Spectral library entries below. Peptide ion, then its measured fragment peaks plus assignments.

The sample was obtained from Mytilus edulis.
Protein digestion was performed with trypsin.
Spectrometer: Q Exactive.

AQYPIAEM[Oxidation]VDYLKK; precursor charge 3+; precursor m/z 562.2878
(120.081, 54%)
(129.102, 100%) y1-H2O
(130.065, 16%)
(130.086, 21%) y1-NH3
(132.081, 15%)
(136.076, 35%) imm Y
(147.113, 29%) y1
(159.091, 52%)
(166.049, 13%)
(170.060, 15%)
(175.119, 12%)
(183.076, 28%) b2-NH3
(183.149, 45%)
(185.092, 13%)
(187.086, 12%)
(200.103, 39%) b2
(201.123, 17%)
(211.144, 16%)
(213.087, 21%)
(242.186, 15%)
(246.124, 14%)
(261.122, 11%)
(272.175, 11%)
(274.119, 11%)
(275.207, 17%) y2
(358.208, 15%)
(386.203, 10%)
(551.355, 11%) y4
(644.344, 17%) b6
(645.389, 12%)
(661.856, 16%) y11²⁺
(666.380, 11%) y5
(694.844, 13%)
(727.344, 11%)
(850.396, 13%)
(903.471, 11%)
(960.537, 10%)
(977.519, 14%)
(1048.566, 31%) y9-CH4SO
(1112.568, 32%) y9
Chance of being right: 90%

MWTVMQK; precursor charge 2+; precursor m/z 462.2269
(70.065, 13%)
(72.081, 7%) imm V
(74.060, 5%) imm T
(84.044, 9%) imm Q-NH3
(84.081, 19%) imm K-NH3
(86.097, 17%)
(101.071, 10%) imm Q
(104.053, 100%) imm M
(120.080, 10%)
(129.102, 22%) y1-H2O
(130.065, 32%)
(130.086, 8%) y1-NH3
(132.080, 9%)
(147.112, 13%) y1
(149.074, 7%)
(158.083, 5%)
(159.058, 27%)
(159.091, 33%) imm W
(173.128, 14%) internal-TV-CO
(187.086, 19%)
(197.106, 6%)
(201.123, 18%) internal-TV
(240.134, 7%)
(245.110, 17%)
(257.160, 17%) y2-H2O
(258.144, 25%) y2-NH3
(260.105, 23%) internal-MQ
(270.122, 7%) internal-WT-H2O
(275.170, 19%) y2
(288.133, 5%) internal-WT
(290.131, 61%) a2
(318.126, 7%) b2
(349.189, 4%)
(369.190, 7%)
(371.173, 8%)
(406.211, 39%) y3
(505.278, 11%) y4
(606.326, 38%) y5
(774.393, 5%) y6-H2O
(792.405, 12%) y6
Chance of being right: 99%

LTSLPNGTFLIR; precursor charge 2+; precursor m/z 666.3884
(101.071, 4%)
(102.054, 4%)
(110.071, 7%)
(120.080, 13%) imm F
(129.102, 13%)
(136.075, 12%)
(142.122, 4%)
(169.133, 4%)
(173.128, 13%) internal-SL-CO
(175.118, 16%) y1
(187.143, 13%) a2
(197.128, 16%) b2-H2O
(201.123, 6%) internal-SL
(212.102, 5%) internal-PN
(215.138, 10%) b2
(227.102, 9%)
(242.149, 9%)
(249.159, 5%)
(266.149, 19%)
(284.159, 35%) b3-H2O
(302.170, 4%) b3
(459.264, 11%) y8²⁺
(548.353, 4%) y4
(550.296, 4%)
(552.277, 5%)
(566.802, 18%)
(610.317, 8%)
(706.425, 6%) y6
(768.477, 8%)
(793.421, 8%)
(814.370, 10%)
(820.464, 12%) y7
(855.502, 4%)
(900.499, 8%) y8-NH3
(906.506, 11%)
(917.518, 100%) y8
(1030.599, 4%) y9
(1117.632, 14%) y10
(1132.604, 10%)
(1218.661, 3%)
Chance of being right: 99%

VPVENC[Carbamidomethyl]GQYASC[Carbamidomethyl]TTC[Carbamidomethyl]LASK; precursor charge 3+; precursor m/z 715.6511
(157.133, 26%) internal-LA-CO
(169.133, 32%) a2
(185.128, 44%) internal-LA
(197.127, 20%) b2
(215.138, 9%)
(217.136, 20%)
(234.144, 21%) y2
(304.655, 9%)
(314.171, 27%)
(333.165, 23%)
(357.211, 14%)
(359.193, 15%)
(378.668, 15%)
(428.286, 8%)
(457.275, 19%)
(524.229, 15%)
(578.294, 28%) y5
(624.262, 14%)
(651.291, 21%)
(679.341, 29%) y6
(699.307, 22%) b6
(756.327, 23%) b7
(767.367, 15%)
(773.357, 20%)
(780.392, 46%) y7
(785.319, 15%)
(867.362, 15%) b8-NH3
(878.406, 14%)
(884.388, 100%) b8
(938.420, 16%)
(939.395, 10%)
(940.411, 35%) y8
(1002.419, 22%)
(1003.418, 27%)
(1027.452, 72%) y9
(1047.455, 17%) b9
(1074.476, 20%)
(1080.471, 16%) y10-H2O
(1098.484, 21%) y10
(1133.566, 17%)
Chance of being right: 98%